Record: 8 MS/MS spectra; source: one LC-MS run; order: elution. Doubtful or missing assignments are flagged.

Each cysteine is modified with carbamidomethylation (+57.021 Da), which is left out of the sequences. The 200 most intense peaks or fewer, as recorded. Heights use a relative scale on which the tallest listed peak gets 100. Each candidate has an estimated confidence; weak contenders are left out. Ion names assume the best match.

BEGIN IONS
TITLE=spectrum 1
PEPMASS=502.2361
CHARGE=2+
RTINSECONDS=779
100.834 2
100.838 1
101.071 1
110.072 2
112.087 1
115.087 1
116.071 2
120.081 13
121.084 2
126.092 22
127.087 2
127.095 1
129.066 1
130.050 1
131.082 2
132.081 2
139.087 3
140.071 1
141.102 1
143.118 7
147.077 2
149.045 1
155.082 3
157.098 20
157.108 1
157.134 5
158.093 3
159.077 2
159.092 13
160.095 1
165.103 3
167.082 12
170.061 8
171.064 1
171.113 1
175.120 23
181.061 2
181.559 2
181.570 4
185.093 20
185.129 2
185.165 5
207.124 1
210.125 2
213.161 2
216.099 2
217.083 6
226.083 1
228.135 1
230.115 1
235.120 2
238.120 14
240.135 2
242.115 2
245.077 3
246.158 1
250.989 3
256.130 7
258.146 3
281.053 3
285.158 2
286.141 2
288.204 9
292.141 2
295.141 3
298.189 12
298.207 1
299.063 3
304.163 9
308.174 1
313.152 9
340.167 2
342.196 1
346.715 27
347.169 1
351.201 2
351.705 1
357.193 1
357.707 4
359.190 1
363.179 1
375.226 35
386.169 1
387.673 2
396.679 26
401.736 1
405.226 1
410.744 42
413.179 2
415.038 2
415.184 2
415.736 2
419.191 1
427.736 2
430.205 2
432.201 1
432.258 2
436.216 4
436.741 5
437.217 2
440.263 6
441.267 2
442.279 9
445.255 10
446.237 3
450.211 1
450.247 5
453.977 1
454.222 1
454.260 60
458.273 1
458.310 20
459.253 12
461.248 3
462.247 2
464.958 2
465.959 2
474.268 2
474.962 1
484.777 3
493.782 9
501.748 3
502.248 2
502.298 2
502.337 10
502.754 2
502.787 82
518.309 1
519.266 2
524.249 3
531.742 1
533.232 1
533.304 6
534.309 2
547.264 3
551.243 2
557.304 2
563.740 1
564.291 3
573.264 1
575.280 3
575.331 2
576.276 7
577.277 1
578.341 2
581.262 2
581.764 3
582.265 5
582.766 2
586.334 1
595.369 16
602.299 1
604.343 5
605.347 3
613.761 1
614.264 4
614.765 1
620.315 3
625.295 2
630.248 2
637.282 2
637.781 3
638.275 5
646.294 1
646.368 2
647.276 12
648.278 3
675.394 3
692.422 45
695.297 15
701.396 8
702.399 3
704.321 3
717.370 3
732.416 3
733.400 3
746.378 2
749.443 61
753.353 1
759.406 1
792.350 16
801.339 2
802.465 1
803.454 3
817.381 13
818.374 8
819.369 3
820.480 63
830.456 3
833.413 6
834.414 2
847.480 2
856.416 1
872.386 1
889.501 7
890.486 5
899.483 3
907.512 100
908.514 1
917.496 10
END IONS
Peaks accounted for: {"112.087": "imm(R-NH3)", "126.092": "imm(K(ac)-NH3)", "127.095": "imm(K(ac)-NH3) 13C", "143.118": "imm(K(ac))", "157.108": "y(1)-H2O", "158.093": "y(1)-NH3", "159.092": "imm(W)", "160.095": "imm(W) 13C", "175.120": "y(1)", "304.163": "y(2)", "340.167": "b(2)-NH3", "357.193": "b(2)", "415.184": "b(6)++", "419.191": "y(3)", "533.232": "y(4)", "630.248": "y(5)-NH3", "647.276": "y(5)", "648.278": "y(5) 13C", "817.381": "y(6)"}
Possible identities:
1. WK[Acetyl]NNDER | toss-up
Measured neutral mass: 1002.458 Da

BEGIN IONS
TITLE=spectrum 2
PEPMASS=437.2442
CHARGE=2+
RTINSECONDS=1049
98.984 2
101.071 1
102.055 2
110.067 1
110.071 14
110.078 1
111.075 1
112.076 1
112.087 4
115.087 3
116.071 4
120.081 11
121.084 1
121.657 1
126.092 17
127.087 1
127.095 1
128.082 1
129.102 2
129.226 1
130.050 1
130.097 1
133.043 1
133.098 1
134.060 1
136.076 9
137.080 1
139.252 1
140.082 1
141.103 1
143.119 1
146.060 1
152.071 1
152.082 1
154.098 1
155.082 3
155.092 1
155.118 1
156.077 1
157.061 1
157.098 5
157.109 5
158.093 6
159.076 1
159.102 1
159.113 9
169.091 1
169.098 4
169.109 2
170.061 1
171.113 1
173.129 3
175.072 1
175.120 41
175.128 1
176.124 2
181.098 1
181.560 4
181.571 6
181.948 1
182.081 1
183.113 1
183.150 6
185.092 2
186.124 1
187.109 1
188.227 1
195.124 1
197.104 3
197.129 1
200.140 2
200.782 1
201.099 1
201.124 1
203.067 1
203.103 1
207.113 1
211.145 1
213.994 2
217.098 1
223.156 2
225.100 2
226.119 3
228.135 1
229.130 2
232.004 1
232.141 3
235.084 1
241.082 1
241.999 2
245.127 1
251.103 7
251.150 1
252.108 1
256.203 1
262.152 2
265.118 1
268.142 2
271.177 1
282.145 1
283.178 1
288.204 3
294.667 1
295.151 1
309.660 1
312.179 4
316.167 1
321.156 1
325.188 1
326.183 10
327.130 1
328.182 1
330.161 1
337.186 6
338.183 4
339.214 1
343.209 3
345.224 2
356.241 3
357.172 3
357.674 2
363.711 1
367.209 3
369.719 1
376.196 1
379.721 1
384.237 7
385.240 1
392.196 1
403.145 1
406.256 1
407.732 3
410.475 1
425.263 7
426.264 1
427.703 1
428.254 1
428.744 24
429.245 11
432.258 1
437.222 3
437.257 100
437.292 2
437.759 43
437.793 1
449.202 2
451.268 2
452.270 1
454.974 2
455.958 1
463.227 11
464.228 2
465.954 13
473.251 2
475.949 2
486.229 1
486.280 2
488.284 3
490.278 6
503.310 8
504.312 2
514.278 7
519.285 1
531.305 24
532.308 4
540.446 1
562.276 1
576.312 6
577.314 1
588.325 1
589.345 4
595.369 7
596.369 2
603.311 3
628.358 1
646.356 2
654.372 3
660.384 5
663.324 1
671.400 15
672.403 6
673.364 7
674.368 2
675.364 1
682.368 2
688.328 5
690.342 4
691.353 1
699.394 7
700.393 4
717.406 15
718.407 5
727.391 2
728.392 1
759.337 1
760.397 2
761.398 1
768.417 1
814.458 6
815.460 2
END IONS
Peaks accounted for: {"112.087": "imm(R-NH3)", "157.109": "y(1)-H2O", "158.093": "y(1)-NH3", "173.129": "a(2)", "175.120": "y(1)", "176.124": "y(1) 13C", "183.113": "b(2)-H2O", "201.124": "b(2)", "245.127": "y(2)-NH3", "262.152": "y(2)", "328.182": "y(6)-H2O++", "337.186": "y(6)++", "376.196": "y(3)", "463.227": "y(4)", "464.228": "y(4) 13C", "576.312": "y(5)", "577.314": "y(5) 13C", "673.364": "y(6)", "674.368": "y(6) 13C", "760.397": "y(7)", "761.398": "y(7) 13C"}
Possible identities:
1. ISPISNSR | very likely
Intensity explained: 14% | Bonds covered: 7 of 7 | Measured neutral mass: 872.474 Da
Likely interfering peptide: RGAVFPAR [z=2] - y(3) 343.209, b(4) 384.237, y(4) 490.278, b(5) 531.305, y(5) 589.345, b(6) 628.358, y(6) 660.384, b(7) 699.394, y(7) 717.406

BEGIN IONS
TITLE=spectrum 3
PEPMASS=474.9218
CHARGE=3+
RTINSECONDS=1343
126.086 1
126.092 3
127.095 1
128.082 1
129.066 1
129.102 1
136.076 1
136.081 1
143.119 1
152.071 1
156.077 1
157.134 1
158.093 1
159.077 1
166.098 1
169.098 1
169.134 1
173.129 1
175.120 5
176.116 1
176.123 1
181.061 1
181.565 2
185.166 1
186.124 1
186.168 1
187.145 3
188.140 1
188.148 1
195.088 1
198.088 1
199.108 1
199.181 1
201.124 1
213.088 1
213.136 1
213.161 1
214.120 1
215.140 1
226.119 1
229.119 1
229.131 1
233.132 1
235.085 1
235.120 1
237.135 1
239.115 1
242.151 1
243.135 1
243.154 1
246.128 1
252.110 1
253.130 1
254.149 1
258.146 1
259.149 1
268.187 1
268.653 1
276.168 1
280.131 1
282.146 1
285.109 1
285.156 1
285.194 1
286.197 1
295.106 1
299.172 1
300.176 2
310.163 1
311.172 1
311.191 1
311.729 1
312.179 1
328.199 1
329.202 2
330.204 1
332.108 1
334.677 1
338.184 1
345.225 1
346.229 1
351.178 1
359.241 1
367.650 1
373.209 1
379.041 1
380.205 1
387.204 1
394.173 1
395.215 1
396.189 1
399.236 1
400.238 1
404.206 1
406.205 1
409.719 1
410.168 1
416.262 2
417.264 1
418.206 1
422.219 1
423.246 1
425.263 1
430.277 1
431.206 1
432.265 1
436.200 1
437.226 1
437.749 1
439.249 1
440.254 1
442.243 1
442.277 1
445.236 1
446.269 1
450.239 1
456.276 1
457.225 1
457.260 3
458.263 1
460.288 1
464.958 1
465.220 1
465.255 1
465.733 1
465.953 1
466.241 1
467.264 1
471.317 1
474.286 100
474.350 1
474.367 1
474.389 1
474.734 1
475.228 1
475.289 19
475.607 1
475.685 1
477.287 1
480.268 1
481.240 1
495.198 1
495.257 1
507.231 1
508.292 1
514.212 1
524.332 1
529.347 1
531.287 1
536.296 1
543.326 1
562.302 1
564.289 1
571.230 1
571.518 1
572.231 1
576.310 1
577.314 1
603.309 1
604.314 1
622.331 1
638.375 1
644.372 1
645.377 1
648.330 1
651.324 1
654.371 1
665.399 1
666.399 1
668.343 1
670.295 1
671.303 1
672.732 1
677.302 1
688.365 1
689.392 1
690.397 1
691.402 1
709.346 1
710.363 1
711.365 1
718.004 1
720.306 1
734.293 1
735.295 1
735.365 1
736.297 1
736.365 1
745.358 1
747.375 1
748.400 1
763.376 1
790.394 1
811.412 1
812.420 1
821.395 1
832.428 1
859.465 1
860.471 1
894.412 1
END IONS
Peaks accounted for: {"126.092": "imm(K(ac)-NH3)", "127.095": "imm(K(ac)-NH3) 13C", "143.119": "imm(K(ac))", "158.093": "y(1)-NH3", "175.120": "y(1)", "176.123": "y(1) 13C", "186.124": "a(3)", "214.120": "b(3)", "328.199": "y(2)-NH3", "345.225": "y(2)", "346.229": "y(2) 13C", "351.178": "int(VNH)", "399.236": "y(3)-NH3", "416.262": "y(3)", "417.264": "y(3) 13C", "437.226": "a(5)", "465.220": "b(5)", "529.347": "y(4)", "536.296": "a(6)", "564.289": "b(6)", "644.372": "y(5)", "645.377": "y(5) 13C", "651.324": "b(7)", "859.465": "y(7)", "860.471": "y(7) 13C", "894.412": "b(9)"}
Possible identities:
1. GGVNHVSQDLAK[Acetyl]R | very likely
Intensity explained: 10% | Bonds covered: 9 of 12 | Measured neutral mass: 1421.744 Da
Likely interfering peptide: HGQDGPQVDEIAR [z=3] - b(2) 195.088, y(3) 359.241, b(5) 495.198, y(5) 603.309, b(7) 720.306

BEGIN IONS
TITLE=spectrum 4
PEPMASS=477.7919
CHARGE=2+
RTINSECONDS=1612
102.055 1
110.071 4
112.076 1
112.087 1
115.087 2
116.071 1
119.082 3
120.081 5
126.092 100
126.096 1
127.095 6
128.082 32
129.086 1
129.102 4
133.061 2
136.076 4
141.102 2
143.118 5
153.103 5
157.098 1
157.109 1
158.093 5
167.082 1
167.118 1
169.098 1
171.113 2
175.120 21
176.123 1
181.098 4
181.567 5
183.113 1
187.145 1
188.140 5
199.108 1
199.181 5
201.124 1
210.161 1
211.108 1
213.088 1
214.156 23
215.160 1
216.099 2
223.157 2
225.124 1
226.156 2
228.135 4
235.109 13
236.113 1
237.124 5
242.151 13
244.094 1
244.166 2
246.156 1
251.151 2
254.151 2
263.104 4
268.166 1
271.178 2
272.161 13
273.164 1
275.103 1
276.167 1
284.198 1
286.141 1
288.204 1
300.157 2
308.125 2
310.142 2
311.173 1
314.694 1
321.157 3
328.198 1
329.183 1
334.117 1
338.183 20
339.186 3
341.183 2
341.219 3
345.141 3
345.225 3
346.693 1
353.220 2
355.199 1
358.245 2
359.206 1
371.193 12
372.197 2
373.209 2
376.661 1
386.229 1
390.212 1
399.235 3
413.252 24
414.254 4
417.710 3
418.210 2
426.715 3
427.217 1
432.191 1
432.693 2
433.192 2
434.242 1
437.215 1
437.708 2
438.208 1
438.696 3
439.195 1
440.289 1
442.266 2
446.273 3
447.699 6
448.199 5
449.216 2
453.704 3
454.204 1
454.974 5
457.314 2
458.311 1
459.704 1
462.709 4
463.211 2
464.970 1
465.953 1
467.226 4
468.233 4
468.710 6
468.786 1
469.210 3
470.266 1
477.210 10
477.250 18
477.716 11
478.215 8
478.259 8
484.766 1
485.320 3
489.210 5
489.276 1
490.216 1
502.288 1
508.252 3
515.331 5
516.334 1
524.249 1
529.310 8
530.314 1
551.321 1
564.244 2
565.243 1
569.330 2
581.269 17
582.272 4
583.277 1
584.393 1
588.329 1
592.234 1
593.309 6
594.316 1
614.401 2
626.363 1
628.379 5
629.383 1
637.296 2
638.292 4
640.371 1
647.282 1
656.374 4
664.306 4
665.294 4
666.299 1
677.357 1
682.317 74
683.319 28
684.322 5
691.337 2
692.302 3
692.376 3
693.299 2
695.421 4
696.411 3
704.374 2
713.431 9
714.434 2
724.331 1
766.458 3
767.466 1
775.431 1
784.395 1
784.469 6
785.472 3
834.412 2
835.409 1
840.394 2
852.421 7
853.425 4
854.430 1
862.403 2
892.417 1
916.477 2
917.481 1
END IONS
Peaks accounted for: no ion series assigned
Possible identities: none found
Measured neutral mass: 953.569 Da

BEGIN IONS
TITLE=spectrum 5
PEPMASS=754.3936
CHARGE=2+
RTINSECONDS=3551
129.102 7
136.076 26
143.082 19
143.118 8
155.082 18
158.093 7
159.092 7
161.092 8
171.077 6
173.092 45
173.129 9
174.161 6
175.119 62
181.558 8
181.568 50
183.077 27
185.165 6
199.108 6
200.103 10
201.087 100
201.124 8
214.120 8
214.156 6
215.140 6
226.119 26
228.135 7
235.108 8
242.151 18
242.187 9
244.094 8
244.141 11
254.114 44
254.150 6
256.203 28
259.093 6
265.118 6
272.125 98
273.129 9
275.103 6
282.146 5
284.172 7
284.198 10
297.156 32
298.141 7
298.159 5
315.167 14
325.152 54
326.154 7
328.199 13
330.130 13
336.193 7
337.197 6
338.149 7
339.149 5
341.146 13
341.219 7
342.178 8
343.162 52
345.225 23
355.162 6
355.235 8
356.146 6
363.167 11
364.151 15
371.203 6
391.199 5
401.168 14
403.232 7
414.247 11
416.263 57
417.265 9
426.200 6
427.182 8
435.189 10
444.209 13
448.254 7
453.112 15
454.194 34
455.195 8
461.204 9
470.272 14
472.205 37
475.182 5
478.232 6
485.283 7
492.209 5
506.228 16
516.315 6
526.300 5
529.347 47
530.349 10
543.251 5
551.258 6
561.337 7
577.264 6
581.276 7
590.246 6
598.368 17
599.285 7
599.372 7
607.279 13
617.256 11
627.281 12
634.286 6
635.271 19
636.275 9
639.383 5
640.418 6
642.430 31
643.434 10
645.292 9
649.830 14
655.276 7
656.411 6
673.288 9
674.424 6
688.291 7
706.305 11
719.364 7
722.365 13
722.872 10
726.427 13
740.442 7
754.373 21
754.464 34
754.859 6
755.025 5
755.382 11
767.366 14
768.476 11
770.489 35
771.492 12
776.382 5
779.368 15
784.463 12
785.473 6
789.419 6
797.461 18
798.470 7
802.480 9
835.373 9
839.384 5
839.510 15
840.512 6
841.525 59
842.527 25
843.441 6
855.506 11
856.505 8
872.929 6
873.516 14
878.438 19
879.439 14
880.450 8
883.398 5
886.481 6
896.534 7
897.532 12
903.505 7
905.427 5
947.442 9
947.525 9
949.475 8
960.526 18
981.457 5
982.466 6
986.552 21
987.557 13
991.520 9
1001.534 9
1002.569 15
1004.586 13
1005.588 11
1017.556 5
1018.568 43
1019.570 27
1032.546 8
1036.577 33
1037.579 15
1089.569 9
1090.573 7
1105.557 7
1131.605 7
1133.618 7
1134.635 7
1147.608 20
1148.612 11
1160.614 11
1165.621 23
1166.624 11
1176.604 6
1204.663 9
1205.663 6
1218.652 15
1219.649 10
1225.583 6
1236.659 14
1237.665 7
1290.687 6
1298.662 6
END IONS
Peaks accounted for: no ion series assigned
Possible identities: unknown
Measured neutral mass: 1506.773 Da

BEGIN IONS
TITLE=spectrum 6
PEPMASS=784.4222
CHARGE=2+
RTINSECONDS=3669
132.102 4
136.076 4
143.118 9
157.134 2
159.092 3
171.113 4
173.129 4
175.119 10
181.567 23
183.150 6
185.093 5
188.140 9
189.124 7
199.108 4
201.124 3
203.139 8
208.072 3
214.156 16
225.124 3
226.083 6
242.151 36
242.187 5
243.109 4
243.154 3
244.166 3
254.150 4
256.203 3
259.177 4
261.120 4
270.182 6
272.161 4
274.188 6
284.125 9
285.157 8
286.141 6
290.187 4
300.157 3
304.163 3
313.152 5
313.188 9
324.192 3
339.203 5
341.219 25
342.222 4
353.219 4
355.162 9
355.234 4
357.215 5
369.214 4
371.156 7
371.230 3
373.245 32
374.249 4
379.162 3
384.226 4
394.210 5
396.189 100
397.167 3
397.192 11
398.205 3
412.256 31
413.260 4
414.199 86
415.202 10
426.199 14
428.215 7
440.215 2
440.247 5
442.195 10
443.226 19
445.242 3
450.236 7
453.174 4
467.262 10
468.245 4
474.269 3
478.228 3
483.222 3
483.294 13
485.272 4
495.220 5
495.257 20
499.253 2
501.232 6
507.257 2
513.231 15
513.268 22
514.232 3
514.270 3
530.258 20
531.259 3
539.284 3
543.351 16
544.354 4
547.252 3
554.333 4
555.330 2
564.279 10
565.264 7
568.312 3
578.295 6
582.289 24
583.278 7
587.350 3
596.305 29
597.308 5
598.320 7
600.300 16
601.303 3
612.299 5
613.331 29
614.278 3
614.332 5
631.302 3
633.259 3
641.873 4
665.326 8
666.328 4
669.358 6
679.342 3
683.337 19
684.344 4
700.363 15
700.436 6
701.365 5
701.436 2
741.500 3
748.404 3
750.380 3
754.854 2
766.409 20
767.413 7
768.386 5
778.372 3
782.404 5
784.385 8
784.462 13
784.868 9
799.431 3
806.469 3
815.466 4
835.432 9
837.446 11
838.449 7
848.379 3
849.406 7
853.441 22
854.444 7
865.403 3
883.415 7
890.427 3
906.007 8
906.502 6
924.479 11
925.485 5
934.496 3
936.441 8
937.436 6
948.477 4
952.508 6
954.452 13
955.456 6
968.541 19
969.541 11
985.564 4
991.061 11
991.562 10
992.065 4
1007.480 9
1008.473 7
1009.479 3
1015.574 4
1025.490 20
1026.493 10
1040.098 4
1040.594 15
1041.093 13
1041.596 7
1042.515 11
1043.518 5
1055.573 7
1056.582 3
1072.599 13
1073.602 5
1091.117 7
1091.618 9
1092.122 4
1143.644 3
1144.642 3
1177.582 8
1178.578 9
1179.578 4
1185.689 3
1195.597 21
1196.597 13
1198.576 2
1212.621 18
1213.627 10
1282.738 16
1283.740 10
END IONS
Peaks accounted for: no ion series assigned
Possible identities: none found
Measured neutral mass: 1566.830 Da

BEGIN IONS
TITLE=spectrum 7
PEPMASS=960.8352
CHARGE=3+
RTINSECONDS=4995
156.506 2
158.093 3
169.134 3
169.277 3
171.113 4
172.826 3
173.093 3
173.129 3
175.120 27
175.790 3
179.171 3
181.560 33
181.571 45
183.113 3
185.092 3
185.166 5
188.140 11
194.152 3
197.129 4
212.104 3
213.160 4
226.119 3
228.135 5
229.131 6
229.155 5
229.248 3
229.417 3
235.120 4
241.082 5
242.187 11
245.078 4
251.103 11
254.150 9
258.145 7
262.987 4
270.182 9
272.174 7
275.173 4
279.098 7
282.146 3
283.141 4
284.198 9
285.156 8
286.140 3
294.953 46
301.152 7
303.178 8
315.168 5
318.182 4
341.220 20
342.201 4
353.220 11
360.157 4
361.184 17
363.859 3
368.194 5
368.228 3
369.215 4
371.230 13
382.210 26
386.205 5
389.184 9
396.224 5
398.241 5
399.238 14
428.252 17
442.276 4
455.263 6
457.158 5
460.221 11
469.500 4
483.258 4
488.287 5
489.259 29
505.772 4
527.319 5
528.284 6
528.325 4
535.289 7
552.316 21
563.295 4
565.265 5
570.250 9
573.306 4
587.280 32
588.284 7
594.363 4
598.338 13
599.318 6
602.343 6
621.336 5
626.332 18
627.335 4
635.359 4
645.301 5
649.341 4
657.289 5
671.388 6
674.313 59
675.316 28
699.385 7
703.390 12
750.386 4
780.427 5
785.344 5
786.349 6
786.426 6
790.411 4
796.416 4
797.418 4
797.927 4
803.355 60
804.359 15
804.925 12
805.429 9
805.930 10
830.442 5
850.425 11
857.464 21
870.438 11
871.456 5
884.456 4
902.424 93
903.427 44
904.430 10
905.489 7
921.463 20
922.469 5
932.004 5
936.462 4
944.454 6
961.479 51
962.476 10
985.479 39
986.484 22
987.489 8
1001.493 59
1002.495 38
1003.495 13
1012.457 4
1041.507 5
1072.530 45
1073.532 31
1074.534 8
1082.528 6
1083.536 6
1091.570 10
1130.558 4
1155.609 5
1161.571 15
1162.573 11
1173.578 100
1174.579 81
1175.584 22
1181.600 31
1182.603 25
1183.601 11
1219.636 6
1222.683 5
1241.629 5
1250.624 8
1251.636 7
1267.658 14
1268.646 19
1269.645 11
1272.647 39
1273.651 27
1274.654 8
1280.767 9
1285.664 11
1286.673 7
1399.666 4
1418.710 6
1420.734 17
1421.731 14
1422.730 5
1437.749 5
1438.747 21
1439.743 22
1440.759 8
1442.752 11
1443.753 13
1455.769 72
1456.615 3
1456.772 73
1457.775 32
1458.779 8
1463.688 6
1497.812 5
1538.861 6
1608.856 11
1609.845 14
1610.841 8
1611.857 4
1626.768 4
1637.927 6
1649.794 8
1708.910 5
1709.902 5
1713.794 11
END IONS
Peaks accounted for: no ion series assigned
Possible identities: no peptide assigned
Measured neutral mass: 2879.484 Da

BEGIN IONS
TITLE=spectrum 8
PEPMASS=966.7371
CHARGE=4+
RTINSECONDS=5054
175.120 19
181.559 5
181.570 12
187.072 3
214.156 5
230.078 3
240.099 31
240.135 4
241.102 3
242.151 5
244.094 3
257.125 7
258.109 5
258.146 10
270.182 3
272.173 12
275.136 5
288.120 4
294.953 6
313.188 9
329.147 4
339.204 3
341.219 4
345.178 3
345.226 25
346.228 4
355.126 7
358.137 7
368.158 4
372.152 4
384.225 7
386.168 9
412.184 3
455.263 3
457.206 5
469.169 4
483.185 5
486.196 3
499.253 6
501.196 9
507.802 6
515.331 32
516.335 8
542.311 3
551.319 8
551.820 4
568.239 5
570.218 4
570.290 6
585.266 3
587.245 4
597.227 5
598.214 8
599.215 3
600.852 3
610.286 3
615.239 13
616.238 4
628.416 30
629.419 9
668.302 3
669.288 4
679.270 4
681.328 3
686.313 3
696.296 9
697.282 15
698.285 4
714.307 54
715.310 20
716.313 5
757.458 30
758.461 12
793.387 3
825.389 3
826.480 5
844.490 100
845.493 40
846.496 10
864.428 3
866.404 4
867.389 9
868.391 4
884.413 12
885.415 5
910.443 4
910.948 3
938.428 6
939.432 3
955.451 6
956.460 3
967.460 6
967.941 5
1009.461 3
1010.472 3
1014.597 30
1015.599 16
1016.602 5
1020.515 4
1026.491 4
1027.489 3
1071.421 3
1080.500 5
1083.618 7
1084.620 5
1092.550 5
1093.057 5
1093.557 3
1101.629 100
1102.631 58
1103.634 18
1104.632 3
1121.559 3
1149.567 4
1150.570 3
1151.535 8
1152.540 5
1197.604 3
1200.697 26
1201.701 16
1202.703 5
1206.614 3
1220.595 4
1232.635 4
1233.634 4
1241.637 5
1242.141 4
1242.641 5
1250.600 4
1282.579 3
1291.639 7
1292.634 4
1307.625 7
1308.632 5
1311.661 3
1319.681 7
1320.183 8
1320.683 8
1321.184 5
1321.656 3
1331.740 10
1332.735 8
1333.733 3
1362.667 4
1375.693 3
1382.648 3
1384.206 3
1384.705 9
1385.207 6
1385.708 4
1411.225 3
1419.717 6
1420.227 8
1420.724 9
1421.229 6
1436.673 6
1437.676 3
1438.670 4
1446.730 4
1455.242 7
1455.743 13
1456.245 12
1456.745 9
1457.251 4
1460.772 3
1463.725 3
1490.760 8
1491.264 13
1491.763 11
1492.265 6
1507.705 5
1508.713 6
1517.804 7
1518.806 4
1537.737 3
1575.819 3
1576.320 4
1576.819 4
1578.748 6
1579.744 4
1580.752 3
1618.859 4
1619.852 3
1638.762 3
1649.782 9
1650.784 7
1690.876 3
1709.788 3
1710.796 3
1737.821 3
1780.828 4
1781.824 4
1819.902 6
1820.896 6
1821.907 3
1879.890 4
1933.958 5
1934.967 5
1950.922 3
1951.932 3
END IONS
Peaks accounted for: no ion series assigned
Possible identities: none found
Measured neutral mass: 3862.919 Da

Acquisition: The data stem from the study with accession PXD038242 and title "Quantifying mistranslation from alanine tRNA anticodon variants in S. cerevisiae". The sample was obtained from Saccharomyces cerevisiae. Sample details: material: cells; medium: medium lacking leucine and uracil. The proteins had been digested by trypsin. Instrument used: Orbitrap Eclipse. Fragmentation used: HCD.